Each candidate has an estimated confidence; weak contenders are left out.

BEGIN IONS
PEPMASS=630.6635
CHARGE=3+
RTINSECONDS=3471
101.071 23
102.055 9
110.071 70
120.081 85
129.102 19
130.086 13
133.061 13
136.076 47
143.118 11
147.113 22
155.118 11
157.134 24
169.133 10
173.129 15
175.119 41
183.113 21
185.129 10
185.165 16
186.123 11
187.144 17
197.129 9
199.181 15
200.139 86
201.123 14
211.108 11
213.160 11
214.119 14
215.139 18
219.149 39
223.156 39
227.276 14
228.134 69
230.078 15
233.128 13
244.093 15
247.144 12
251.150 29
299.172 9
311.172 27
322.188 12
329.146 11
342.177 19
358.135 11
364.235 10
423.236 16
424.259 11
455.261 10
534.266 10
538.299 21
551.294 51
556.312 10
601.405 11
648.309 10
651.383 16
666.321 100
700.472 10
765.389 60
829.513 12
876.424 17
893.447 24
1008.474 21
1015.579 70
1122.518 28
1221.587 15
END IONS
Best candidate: NLNLTIVNDQVDQTFR
Reliability: very high, 99%
PTMs: none
Backbone bonds with an ion: 14 of 15
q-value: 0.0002
Peak annotations: imm Q = 101.071 | imm F = 120.081 | y1 = 175.119 | internal IV-CO = 185.165 | internal VN-CO = 186.123 | internal LT-CO = 187.144 | internal LT-H2O = 197.129 | a2 = 200.139 | b2-NH3 = 211.108 | internal IV = 213.160 | internal VN = 214.119 | internal LT = 215.139 | b2 = 228.134 | internal ND = 230.078 | internal DQ = 244.093 | y2 = 322.188 | internal VND = 329.146 | b3 = 342.177 | internal NDQ = 358.135 | y3 = 423.236 | b4 = 455.261 | y4-NH3 = 534.266 | b5-H2O = 538.299 | y4 = 551.294 | b5 = 556.312 | y5-H2O = 648.309 | b6-H2O = 651.383 | y5 = 666.321 | y6 = 765.389 | y7-NH3 = 876.424 | y7 = 893.447 | y8 = 1008.474 | y9 = 1122.518 | y10 = 1221.587

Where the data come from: Enzymatic digestion was performed using trypsin. For these spectra the fragmentation method was HCD.